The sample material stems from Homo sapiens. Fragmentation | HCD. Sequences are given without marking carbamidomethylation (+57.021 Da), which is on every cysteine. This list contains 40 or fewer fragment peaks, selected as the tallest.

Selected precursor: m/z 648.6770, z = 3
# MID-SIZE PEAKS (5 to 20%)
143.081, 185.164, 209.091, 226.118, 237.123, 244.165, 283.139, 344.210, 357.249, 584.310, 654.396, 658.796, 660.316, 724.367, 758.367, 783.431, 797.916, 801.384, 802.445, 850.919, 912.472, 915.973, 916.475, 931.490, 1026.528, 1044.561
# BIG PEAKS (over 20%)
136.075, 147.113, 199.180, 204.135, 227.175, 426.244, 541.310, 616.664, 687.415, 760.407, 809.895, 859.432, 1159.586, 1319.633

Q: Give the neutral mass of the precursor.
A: 1943.009 Da, the result of (m/z minus 1.00728) times 3.

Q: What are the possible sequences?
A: ILVGNKCDLEDERVVGK (confidence 99%)

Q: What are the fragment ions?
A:
ion	m/z
y1	147.113
a2	199.180
y2	204.135
b2	227.175
y6++	344.210
y11++	660.316
y6	687.415
y12++	724.367
y14-NH3++	801.384
y7	802.445
y14++	809.895
y15-NH3++	850.919
y15++	859.432
y16++	915.973
y16++ 13C	916.475
y8	931.490
y9	1044.561
y10	1159.586
y11	1319.633

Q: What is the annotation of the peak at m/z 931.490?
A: m/z 931.490 represents y8, namely the last 8 residues (EDERVVGK), charge 1+.

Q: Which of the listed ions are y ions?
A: y1, y2, y6, y7, y8, y9, y10, y11, y12, y14, y15 and y16.

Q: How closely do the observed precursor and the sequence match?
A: Calculation gives m/z 648.6788, hence an error of -2.8 ppm.